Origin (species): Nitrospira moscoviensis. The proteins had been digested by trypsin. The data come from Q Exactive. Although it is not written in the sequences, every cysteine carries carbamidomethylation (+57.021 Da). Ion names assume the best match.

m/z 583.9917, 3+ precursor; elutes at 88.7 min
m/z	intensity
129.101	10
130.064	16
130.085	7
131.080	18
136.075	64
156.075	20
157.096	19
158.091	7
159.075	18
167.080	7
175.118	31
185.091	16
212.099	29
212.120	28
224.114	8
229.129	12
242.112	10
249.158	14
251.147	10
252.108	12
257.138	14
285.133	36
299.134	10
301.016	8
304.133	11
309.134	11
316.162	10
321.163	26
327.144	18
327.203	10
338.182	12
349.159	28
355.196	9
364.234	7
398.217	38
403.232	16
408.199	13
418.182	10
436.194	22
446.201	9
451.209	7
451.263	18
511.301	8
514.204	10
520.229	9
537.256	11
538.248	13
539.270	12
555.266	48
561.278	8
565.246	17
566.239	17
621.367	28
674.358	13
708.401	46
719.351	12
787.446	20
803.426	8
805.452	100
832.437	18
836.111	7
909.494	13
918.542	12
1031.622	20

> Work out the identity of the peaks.
131.080 -> a(2); 136.075 -> immonium Y; 158.091 -> y(1)-NH3; 159.075 -> b(2); 175.118 -> y(1); 242.112 -> int(PSG); 304.133 -> b(3)-H2O; 338.182 -> y(2); 355.196 -> int(IPSG); 364.234 -> int(HLI); 398.217 -> int(IFH); 403.232 -> y(7) 2+; 451.263 -> y(3); 511.301 -> int(IFHL); 561.278 -> int(YIFH); 621.367 -> y(5); 708.401 -> y(6); 719.351 -> b(6); 787.446 -> y(7)-H2O; 805.452 -> y(7); 832.437 -> b(7); 918.542 -> y(8); 1031.622 -> y(9)

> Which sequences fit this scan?
GTYIFHLIPSGILYR (confidence 99%)

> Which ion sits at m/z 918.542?
The peak at m/z 918.542 is the ion y(8), which here means the last 8 residues (IPSGILYR), charge 1+.

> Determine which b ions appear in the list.
b2, b6 and b7.